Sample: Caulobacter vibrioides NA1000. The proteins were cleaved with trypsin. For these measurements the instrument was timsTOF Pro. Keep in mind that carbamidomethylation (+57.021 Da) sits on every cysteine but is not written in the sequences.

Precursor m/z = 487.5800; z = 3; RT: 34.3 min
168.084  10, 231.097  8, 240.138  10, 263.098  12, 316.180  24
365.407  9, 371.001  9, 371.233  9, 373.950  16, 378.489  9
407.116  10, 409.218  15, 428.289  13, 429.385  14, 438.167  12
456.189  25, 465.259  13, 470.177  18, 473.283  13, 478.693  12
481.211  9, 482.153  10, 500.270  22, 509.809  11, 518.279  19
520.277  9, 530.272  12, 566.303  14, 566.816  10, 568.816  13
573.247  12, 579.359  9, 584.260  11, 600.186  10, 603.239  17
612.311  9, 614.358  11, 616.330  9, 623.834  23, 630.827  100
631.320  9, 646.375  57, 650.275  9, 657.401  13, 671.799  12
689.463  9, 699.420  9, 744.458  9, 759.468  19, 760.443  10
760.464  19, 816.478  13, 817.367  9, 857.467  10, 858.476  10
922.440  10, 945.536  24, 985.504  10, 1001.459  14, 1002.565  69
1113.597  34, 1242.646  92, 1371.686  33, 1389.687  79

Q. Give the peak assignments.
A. 518.28 = y(4)+ | 646.38 = y(5)+ +K | 759.47 = y(6)+ +L | 945.54 = y(7)+ +W | 473.28 = y(7)++ | 1002.57 = y(8)+ +G | 566.30 = y(9)++ +E | 630.83 = y(10)++ +E | 1389.69 = y(11)+ +E | 371.23 = y(3)-H2O+ | 500.27 = y(4)-H2O+ | 1113.60 = y(9)-H2O+ | 1242.65 = y(10)-H2O+ | 1371.69 = y(11)-H2O+

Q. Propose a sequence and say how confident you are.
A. AEEEGWLKEIEK
Confidence in the match: 99%
Not ruled out: none close